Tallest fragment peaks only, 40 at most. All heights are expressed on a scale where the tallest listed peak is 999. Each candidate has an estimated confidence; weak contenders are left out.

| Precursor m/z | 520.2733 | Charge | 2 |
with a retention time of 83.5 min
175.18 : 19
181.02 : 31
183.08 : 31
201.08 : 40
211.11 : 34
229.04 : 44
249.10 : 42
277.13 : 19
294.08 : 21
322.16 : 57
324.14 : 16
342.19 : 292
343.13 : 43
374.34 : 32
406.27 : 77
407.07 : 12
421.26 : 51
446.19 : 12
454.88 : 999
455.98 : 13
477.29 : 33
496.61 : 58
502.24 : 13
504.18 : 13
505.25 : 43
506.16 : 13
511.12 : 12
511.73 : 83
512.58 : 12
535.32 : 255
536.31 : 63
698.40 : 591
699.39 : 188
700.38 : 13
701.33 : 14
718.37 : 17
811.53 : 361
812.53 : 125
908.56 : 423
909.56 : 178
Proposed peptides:
- MPIYNVFR (prob. 0.99)
Share of listed intensity explained: 89%
Backbone bonds with an ion: 6 of 7
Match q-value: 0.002
Source protein: Rv2525c-like glycoside hydrolase-like domain-containing protein (HNR31_000955, A0A7V9Z5A9)
Precursor neutral mass: 1038.532 Da
Residues whose order the peaks leave open: F7-R8
Peak identities:
y7++: 454.88
y5: 698.40
y7: 908.56
y6: 811.53
b3: 342.19
y4: 535.32
y5 isotope: 699.39
y7 isotope: 909.56
y6 isotope: 812.53
y6++: 406.27
y4 isotope: 536.31
y2: 322.16
y3: 421.26
b2: 229.04
b4: 505.25
a2: 201.08
b2-H2O: 211.11
a4: 477.29
b6: 718.37
b3-H2O: 324.14
b4 isotope: 506.16

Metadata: Sample: Thermaerobacillus caldiproteolyticus. Sample conditions: strain: 1A02591; material: culture supernatant (secretome); medium: casein medium (0.3% casein, 0.2% yeast extract, artificial seawater, pH 7.5); time: 12 h growth at 55°C; extract: TCA/acetone precipitated proteins, trypsin digest; genome: JAEILW000000000. Proteolysis: trypsin. The peptide ions were fragmented by CID; the mass spectrometer was LTQ Orbitrap Elite. Fragment m/z values are accurate only to about 0.5.